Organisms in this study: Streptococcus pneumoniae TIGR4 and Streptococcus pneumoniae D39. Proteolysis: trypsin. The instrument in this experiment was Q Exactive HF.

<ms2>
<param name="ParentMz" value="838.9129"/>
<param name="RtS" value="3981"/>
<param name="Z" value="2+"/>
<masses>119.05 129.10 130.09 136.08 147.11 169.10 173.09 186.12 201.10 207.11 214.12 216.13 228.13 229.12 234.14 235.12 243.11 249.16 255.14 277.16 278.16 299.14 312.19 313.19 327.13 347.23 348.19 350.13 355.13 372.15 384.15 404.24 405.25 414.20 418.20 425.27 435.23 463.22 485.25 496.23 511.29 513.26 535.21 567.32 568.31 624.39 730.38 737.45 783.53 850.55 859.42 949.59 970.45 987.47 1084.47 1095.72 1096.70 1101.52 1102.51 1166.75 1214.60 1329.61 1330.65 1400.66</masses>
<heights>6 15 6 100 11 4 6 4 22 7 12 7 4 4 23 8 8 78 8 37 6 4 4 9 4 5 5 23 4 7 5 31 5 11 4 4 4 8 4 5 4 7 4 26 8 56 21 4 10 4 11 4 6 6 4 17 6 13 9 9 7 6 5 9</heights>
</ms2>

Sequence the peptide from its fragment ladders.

From precursor m/z 838.9129 and charge 2+, the neutral mass comes to 1675.811 Da.

Starting from water plus a proton (19.018), the y series reads from the C-terminus:
y1 147.11: +128.09 = K
y2 234.14: +87.03 = S
y3 347.23: +113.09 = L/I
y5 567.32: +220.09 = perhaps G + Y (order unknown)
y6 730.38: +163.06 = Y
y7 859.42: +129.04 = E
y8 987.47: +128.05 = Q
y9 1101.52: +114.05 = N
y10 1214.60: +113.08 = L/I
y11 1329.61: +115.01 = D
y12 1400.66: +71.05 = A
How far from the last y ion to MH+? 276.16 = perhaps L/I + Y (order unknown)

b series from the N-terminal end, starting value H+ (1.007):
b2 277.16: +276.15 = perhaps L/I + Y (order unknown)
b3 348.19: +71.03 = A
b4 463.22: +115.03 = D

From these steps alone: <276.15>ADLNQEY<220.09>LSK. Mass does not tell L from I, so L stands for either.

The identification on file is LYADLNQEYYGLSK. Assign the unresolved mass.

Gap 276.15 -> LY (276.147)
Gap 220.09 -> YG (220.085)
Whole peptide: calculated 1675.809 Da, measured 1675.811.

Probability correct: 0.99
Ion assignments: 136.08 [immonium Y]; 249.16 [a2]; 277.16 [b2]; 567.32 [y5]; 350.13 [int. YAD]; 234.14 [y2]; 730.38 [y6]; 129.10 [y1-H2O]; 1101.52 [y9]; 859.42 [y7]; 414.20 [int. ADLN]; 147.11 [y1]; 1400.66 [y12]; 463.22 [b4]; 243.11 [int. NQ]; 216.13 [y2-H2O]; 372.15 [int. NQE]; 1214.60 [y10]; 970.45 [y8-NH3]; 1329.61 [y11]; 987.47 [y8]; 130.09 [y1-NH3]; 347.23 [y3]; 348.19 [b3]; 228.13 [int. LN]; 229.12 [int. DL]; 435.23 [a4]; 535.21 [int. NQEY]